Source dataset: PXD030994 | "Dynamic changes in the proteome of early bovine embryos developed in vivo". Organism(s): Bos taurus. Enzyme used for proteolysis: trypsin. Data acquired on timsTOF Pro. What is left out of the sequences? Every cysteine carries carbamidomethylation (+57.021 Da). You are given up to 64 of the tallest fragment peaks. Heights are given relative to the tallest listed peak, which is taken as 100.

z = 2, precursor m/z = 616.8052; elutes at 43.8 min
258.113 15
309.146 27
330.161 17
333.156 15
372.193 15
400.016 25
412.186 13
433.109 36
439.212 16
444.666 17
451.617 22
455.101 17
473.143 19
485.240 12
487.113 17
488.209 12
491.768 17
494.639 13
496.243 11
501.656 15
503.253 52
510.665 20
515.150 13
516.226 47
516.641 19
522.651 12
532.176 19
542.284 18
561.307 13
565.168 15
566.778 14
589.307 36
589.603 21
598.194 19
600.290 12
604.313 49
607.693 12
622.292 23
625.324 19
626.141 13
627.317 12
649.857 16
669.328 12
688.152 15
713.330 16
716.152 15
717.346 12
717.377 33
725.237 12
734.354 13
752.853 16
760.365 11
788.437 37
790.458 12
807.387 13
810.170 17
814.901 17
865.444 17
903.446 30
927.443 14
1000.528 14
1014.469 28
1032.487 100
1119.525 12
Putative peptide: SLEDALTEAQR, secure, 99%
Mods: none
Intensity explained: 31%
Bonds covered: 6 of 10
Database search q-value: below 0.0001
Taxon: Bos taurus
Residues whose order the peaks leave open: S1-L2, E8-R11
Fragment annotation:
mz,ion
1032.49,y9
503.25,y4
604.31,y5
516.23,b5
788.44,y7
717.38,y6
903.45,y8
1014.47,y9-H2O
330.16,b3
485.24,y4-H2O